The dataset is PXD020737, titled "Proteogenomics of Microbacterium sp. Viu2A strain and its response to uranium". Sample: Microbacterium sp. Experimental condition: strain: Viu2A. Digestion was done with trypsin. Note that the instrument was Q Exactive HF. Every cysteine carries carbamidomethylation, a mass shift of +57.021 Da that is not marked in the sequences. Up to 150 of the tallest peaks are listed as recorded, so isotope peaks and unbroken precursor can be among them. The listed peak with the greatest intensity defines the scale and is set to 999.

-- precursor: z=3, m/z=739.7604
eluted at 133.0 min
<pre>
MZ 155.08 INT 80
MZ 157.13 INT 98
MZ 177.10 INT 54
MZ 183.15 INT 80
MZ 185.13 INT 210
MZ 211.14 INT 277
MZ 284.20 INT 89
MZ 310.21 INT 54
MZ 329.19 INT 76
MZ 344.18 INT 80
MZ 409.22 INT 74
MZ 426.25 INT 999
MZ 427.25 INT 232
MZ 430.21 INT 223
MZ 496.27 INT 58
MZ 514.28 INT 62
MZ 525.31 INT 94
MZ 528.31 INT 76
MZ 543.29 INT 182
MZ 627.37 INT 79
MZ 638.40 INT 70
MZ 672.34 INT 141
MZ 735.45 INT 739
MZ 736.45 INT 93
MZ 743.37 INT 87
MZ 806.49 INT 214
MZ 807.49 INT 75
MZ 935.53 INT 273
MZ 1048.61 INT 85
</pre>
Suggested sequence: ALVTELLPGFQIEAPLVPPGR (99%)
Calculated monoisotopic mass: 2216.2569 Da; Error: +1.1 ppm; Share of listed intensity explained: 93%; Bond coverage: 12 of 20; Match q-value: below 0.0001; Precursor neutral mass: 2216.259 Da; Stretches of unproven order: A1-L2, T4-E5, L7-Q11, P19-R21
Assignments: y3 329.19, y4 426.25, y5 525.31, y6 638.40, y7 735.45, y8 806.49, y9 935.53, y10 1048.61, b2 185.13, b3 284.20, b5 514.28, b6 627.37, y4-17 409.22, b5-18 496.27, a2 157.13, PG internal 155.08, LP-28 internal 183.15, LP internal 211.14, PLV internal 310.21, TEL internal 344.18, PGFQ internal 430.21, PGFQI internal 543.29, y4 M+1 427.25, y7 M+1 736.45, y8 M+1 807.49